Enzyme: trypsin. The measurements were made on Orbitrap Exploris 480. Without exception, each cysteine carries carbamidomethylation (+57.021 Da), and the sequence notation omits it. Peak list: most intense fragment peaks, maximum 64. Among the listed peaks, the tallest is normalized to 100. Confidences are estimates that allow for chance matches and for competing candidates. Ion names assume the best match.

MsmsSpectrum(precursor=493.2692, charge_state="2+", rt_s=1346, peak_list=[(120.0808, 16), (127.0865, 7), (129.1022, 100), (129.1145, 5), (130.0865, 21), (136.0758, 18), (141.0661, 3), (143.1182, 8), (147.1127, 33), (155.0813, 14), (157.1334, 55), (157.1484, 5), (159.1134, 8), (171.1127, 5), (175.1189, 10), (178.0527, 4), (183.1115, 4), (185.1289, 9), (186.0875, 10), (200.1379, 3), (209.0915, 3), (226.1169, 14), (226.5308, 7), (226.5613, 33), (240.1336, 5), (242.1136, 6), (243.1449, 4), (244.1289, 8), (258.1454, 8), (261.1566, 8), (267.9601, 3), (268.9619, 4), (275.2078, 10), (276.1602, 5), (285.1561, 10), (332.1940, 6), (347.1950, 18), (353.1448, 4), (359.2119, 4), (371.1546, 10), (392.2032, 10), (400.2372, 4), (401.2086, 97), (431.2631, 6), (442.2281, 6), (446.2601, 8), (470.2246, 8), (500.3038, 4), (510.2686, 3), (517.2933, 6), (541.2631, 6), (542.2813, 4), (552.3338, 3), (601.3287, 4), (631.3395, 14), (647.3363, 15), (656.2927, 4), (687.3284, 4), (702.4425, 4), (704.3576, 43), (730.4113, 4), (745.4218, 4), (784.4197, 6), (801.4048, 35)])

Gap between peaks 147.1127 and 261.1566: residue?
Spacing 114.0439 -> asparagine (N), residue mass 114.0429.

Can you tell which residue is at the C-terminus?
Lysine, symbol K.

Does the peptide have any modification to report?
The answer is no.

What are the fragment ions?
147.1127 is y1, 261.1566 is y2, 332.1940 is y3, 431.2631 is y4, 647.3363 is y6, 704.3576 is y7, 801.4048 is y8, 401.2086 is y8^2, 185.1289 is b2, 129.1022 is y1-H2O, 130.0865 is y1-NH3, 243.1449 is y2-H2O, 244.1289 is y2-NH3, 687.3284 is y7-NH3, 392.2032 is y8-H2O^2, 157.1334 is a2, 127.0865 is int. PG-CO, 143.1182 is int. VA-CO, 155.0813 is int. PG, 171.1127 is int. VA, 186.0875 is int. AN, 242.1136 is int. PGS, 285.1561 is int. VAN, 371.1546 is int. PGSE, 470.2246 is int. PGSEV, 541.2631 is int. PGSEVA

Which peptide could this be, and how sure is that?
AIPGSEVANK, probability 99%